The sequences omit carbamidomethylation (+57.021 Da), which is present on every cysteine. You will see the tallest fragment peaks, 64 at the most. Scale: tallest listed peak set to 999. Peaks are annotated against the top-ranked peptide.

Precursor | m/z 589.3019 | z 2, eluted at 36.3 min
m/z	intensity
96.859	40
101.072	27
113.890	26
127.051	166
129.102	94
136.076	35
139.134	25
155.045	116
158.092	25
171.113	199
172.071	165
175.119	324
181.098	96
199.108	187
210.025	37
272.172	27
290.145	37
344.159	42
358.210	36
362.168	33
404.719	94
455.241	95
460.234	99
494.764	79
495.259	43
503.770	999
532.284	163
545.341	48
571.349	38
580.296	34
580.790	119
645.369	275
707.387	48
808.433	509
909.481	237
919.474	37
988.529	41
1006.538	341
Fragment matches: y1 (175.119), y2 (290.145), y4 (532.284), y5 (645.369), y6 (808.433), y6(2+) (404.719), y7 (909.481), y7(2+) (455.241), y8 (1006.538), y8(2+) (503.770), b2 (172.071), y1-NH3 (158.092), y8-H2O (988.529), y8-H2O(2+) (494.764), y8-NH3(2+) (495.259), b2-NH3 (155.045), parent-H2O(2+) (580.296), parent-NH3(2+) (580.790), internal PT-CO (171.113), internal PT-H2O (181.098), internal PT (199.108), imm. Y (136.076)
Putative peptide: GNPTYLNKDR
Certainty: 0.99
Competing matches: none
Mods: none | Elemental formula: C50H80N16O17 | Precursor mass error: +0.4 ppm | Backbone bonds with an ion: 7 of 9 | Protein match: Protein kinase domain-containing protein (PA4673.15, C6JW53) | Position in protein: 264-273

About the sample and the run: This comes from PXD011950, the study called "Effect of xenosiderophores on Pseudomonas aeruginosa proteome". The sample material stems from Pseudomonas aeruginosa PAO1. Recorded for this sample: strain: PAO1; material: cell lysate; medium: iron-starvation medium. The enzyme used for digestion was trypsin. MS instrument: Q Exactive.